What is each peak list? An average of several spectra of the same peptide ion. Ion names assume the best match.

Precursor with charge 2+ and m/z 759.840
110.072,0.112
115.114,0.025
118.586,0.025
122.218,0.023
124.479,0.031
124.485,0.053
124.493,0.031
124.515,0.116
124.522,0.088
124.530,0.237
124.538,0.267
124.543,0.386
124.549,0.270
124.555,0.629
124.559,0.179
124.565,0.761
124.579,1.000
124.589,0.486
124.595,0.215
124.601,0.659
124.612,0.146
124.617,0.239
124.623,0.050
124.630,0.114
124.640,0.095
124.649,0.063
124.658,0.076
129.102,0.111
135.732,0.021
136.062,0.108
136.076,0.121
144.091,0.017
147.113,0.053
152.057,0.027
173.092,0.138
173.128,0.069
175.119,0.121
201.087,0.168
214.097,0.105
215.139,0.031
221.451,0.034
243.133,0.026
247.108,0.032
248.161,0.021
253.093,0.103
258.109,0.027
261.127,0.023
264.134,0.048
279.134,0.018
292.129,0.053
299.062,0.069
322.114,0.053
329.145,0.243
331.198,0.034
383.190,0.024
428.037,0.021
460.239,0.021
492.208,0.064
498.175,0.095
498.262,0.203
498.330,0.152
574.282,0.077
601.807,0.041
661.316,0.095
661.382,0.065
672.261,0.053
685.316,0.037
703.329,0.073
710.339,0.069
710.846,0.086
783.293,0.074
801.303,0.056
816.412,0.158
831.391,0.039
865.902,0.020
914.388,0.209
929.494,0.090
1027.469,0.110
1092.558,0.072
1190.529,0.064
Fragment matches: 147.113 (y1 +K); 248.161 (y2 +T); 672.261 (y5 +NET(ph)); 801.303 (y6 +E); 914.388 (y7 +L); 1027.469 (y8 +L); 1190.529 (y9 +Y); 201.087 (b2 +AE); 329.145 (b3 +Q); 492.208 (b4 +Y); 129.102 (y1-H2O); 331.198 (y3-H3PO4); 460.239 (y4-H3PO4); 574.282 (y5-H3PO4); 703.329 (y6-H3PO4); 783.293 (y6-H2O); 816.412 (y7-H3PO4); 929.494 (y8-H3PO4); 1092.558 (y9-H3PO4); 173.092 (a2); 710.846 (prec-H3PO4++); 136.076 (Y immonium)
First choice: AEQYLLENET(ph)TK [more likely than not, 75%] / AEQYLLENETT(ph)K [less likely, 20%]
The peaks do not settle the modification site.
Taxon: Escherichia coli

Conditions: The specimen is from Escherichia coli. Fragmented by HCD.